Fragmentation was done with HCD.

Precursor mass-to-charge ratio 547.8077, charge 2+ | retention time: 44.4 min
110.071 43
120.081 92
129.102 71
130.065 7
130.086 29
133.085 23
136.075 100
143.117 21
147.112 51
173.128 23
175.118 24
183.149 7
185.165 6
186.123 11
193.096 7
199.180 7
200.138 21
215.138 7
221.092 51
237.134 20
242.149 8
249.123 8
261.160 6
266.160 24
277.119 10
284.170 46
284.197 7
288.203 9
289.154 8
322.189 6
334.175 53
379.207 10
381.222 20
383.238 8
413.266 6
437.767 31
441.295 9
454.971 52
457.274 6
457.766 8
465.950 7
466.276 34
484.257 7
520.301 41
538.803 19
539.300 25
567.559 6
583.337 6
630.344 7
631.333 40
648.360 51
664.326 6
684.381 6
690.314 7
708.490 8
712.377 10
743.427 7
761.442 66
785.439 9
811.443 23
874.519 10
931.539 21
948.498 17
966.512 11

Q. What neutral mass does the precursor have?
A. Multiplying (m/z − 1.00728) by 2 gives a neutral mass of 1093.601 Da.

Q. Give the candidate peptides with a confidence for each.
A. YGLLQHVHK
Confidence: 99%
Also possible: none close

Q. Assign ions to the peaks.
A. 136.08 (immonium Y), 129.10 (y1-H2O), 761.44 (y6), 334.18 (b3), 147.11 (y1), 648.36 (y5), 221.09 (b2), 284.17 (y2), 110.07 (immonium H), 520.30 (y4), 631.33 (y5-NH3), 466.28 (y8(2+)), 437.77 (y7(2+)), 130.09 (y1-NH3), 539.30 (parent-NH3(2+)), 266.16 (y2-H2O), 811.44 (b7), 931.54 (y8), 381.22 (y6(2+)), 237.13 (internal HV), 538.80 (parent-H2O(2+)), 948.50 (b8), 874.52 (y7), 712.38 (b6), 379.21 (internal LQH), 383.24 (y3), 457.77 (y8-NH3(2+)), 242.15 (internal LQ), 193.10 (a2), 284.20 (internal GLL), 684.38 (a6)

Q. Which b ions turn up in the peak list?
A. b2, b3, b6, b7 and b8.

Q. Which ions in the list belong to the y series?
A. y1, y2, y3, y4, y5, y6, y7 and y8.